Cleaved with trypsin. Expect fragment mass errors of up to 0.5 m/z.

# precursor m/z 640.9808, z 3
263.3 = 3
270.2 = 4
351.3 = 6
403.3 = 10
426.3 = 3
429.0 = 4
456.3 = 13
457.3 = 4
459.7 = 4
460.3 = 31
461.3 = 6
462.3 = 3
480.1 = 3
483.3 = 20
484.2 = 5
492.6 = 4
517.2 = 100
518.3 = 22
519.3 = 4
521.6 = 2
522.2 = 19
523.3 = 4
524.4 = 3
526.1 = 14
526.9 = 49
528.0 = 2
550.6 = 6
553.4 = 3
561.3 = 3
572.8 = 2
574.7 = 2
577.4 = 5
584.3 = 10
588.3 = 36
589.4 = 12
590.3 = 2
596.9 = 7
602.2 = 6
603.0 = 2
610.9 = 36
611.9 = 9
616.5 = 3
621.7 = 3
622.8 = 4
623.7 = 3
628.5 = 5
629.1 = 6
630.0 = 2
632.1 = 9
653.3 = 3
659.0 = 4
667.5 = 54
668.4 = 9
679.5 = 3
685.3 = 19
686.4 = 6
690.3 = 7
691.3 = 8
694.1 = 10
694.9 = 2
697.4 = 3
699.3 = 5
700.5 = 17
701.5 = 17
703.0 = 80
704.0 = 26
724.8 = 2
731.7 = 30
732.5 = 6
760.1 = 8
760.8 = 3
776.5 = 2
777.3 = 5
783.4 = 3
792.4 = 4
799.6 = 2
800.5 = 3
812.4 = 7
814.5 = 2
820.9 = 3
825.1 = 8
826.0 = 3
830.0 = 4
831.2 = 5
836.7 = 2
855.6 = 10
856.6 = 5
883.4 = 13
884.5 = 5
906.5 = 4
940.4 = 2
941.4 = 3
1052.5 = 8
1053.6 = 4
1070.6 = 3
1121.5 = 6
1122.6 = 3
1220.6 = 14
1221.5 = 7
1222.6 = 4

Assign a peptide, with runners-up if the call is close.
{"VYMQPASEGTGVIAGGPMR": "99%"}

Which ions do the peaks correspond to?
b2: 263.3
y3: 403.3
y4: 460.3
y4 isotope: 461.3
y5: 517.2
y5 isotope: 518.3
b4: 522.2
b4 isotope: 523.3
y12++: 572.8
y6: 588.3
y6 isotope: 589.4
b12++: 610.9
b13++: 667.5
b6: 690.3
y15-H2O++: 691.3
b14-H2O++: 694.1
y15++: 700.5
y7: 701.5
b14++: 703.0
b15++: 731.7
b7: 777.3
y8: 800.5
b8: 906.5
b11: 1121.5
b11 isotope: 1122.6
b12: 1220.6
b12 isotope: 1221.5